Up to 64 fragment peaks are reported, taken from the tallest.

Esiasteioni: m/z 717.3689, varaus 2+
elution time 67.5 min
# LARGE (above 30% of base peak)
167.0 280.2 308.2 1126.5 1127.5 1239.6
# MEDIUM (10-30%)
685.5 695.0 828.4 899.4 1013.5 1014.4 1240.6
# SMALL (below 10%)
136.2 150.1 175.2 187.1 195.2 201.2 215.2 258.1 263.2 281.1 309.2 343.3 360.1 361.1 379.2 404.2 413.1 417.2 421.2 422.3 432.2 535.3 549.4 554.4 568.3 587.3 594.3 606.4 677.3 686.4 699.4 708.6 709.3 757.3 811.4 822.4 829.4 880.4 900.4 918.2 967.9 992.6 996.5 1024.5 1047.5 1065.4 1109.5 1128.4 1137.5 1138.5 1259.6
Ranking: {"H(cam)ILNAAYNTGFR": 0.55, "(cam)-HILNAAYNTGFR": 0.35}
Protein: Vitellogenin 5 precursor (vtg5, A0A8M1N6R0); Observed mass: 1432.723 Da
Peak annotations for the leading candidate:
y1 +R: 175.2
y3 +GF: 379.2
y5 +NT: 594.3
y6 +Y: 757.3
y7 +A: 828.4
y8 +A: 899.4
y9 +N: 1013.5
y10 +L: 1126.5
y11 +I: 1239.6
b2 +H(cam)I: 308.2
b3 +L: 421.2
b4 +N: 535.3
b5 +A: 606.4
b6 +A: 677.3
b11: 1259.6
y3-H2O: 361.1
y7-NH3: 811.4
y9-NH3: 996.5
y10-NH3: 1109.5
b3-NH3: 404.2
b7-H2O: 822.4
a1: 167.0
a2: 280.2
prec-H2O 2+: 708.6
prec-NH3 2+: 709.3
imm. Y: 136.2
b3 M+1: 422.3
y7 M+1: 829.4
y8 M+1: 900.4
y9 M+1: 1014.4
y10 M+1: 1127.5
y11 M+1: 1240.6

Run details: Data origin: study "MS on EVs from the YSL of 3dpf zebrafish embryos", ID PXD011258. Taxon: Danio rerio. Sample conditions: material: extracellular vesicles. Digest: trypsin. Run on LTQ Orbitrap, fragmented with HCD. Fragment tolerance: 0.5 m/z.